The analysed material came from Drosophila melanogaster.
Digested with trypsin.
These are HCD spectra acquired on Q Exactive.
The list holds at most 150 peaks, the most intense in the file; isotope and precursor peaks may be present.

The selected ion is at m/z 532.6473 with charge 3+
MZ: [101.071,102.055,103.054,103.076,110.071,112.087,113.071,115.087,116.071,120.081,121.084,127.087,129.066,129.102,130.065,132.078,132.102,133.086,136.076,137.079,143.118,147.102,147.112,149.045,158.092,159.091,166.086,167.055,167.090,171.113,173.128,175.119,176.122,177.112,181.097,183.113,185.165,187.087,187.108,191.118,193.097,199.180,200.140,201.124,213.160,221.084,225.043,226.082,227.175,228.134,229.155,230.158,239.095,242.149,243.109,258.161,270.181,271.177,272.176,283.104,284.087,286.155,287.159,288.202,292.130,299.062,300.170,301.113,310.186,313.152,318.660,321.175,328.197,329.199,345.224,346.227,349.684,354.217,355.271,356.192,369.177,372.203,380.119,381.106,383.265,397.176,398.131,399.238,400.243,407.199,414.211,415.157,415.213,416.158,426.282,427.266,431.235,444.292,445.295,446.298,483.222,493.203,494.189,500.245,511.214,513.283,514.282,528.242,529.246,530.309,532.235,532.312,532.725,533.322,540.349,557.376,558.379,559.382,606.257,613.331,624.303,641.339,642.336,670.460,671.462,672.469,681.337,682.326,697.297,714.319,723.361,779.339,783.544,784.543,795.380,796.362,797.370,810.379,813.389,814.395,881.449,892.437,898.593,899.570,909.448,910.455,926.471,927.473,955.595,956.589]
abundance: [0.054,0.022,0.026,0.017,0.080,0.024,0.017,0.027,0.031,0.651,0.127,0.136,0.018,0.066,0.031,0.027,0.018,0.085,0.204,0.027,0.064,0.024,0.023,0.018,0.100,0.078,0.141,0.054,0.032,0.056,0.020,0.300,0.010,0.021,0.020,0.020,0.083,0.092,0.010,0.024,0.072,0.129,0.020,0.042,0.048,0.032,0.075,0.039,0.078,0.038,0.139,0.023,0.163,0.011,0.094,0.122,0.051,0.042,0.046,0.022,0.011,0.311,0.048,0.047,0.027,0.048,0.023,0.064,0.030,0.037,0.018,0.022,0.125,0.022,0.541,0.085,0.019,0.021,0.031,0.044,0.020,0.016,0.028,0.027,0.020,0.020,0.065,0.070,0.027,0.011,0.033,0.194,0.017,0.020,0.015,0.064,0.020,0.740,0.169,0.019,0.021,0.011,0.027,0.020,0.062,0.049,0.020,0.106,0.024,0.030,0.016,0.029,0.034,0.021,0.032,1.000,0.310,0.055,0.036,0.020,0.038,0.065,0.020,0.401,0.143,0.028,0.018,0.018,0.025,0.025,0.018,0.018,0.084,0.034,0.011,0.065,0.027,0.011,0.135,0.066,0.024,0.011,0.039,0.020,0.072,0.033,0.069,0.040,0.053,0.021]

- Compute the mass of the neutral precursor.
  (m/z − 1.00728) × 3 = 1594.920 Da.

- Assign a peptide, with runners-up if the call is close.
  VWINQGDIILVGLR
ID confidence: firm, 99%

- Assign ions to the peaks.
  y1 175.119; y2 288.202; y3 345.224; y4 444.292; y5 557.376; y6 670.460; y7 783.544; y9 955.595; b2 286.155; b3 399.238; b4 513.283; b5 641.339; b7 813.389; b8 926.471; y1-NH3 158.092; y2-NH3 271.177; y3-NH3 328.197; y4-H2O 426.282; y4-NH3 427.266; y5-NH3 540.349; b6-NH3 681.337; b7-H2O 795.380; b7-NH3 796.362; b8-NH3 909.448; a2 258.161; internal GL-CO 143.118; internal GL 171.113; internal LV-CO 185.165; internal II-CO 199.180; internal IN-CO 200.140; internal LV 213.160; internal II 227.175; internal IN 228.134; internal NQ 243.109; internal LVG 270.181; internal WI-CO 272.176; internal WI 300.170; internal QGD 301.113; internal INQ 356.192; internal ILVG 383.265; internal WIN 414.211; internal NQGD 415.157; immonium Q 101.071; immonium R-NH3 112.087; immonium W 159.091; y1 M+1 176.122; b2 M+1 287.159; y3-NH3 M+1 329.199; y3 M+1 346.227; b3 M+1 400.243; internal WIN M+1 415.213; internal NQGD M+1 416.158; y4 M+1 445.295; y4 M+2 446.298; b4 M+1 514.282; y5 M+1 558.379; y5 M+2 559.382; y6 M+1 671.462; y6 M+2 672.469; y7 M+1 784.543; b7-NH3 M+1 797.370; b7 M+1 814.395; b8-NH3 M+1 910.455; b8 M+1 927.473